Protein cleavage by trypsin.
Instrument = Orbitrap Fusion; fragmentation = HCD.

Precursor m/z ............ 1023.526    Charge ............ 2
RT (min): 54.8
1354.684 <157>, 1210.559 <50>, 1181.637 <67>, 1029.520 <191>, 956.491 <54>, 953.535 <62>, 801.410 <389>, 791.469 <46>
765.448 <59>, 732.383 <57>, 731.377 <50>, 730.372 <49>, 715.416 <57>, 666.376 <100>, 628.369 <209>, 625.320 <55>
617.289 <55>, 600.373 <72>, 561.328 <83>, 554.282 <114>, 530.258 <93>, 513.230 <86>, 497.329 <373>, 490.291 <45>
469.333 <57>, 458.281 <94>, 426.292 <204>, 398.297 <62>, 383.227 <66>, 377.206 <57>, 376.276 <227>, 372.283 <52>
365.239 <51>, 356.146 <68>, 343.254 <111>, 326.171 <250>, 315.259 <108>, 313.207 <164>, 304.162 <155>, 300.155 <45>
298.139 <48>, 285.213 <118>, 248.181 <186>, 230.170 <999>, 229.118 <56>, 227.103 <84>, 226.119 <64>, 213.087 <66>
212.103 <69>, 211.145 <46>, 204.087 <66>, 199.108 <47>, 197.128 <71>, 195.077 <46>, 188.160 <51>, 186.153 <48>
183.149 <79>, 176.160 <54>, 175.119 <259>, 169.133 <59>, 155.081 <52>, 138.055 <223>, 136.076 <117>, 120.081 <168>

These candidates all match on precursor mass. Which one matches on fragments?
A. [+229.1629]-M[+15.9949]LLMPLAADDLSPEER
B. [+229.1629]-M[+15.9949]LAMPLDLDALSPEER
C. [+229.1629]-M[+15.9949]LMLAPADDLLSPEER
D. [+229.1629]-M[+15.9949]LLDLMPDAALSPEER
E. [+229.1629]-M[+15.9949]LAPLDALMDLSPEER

Selected: B, [+229.1629]-M[+15.9949]LAMPLDLDALSPEER. In terms of matched b and y ions, the counts are 7 for A, 11 for B, 7 for C, 8 for D and 8 for E.

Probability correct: 99%
Marked peaks: 175.119 [y1] | 230.170 [intact tag] | 300.155 [internal LDA] | 304.162 [y2] | 326.171 [internal PLD] | 356.146 [internal PEE] | 377.206 [b1] | 426.292 [b2-CH4SO] | 490.291 [b2] | 497.329 [b3-CH4SO] | 513.230 [y4-NH3] | 530.258 [y4] | 554.282 [internal PLDLD] | 561.328 [b3] | 617.289 [y5] | 625.320 [internal PLDLDA] | 628.369 [b4-CH4SO] | 730.372 [y6] | 801.410 [y7] | 953.535 [b7-CH4SO] | 1029.520 [y9] | 1181.637 [b9-CH4SO] | 1354.684 [y12]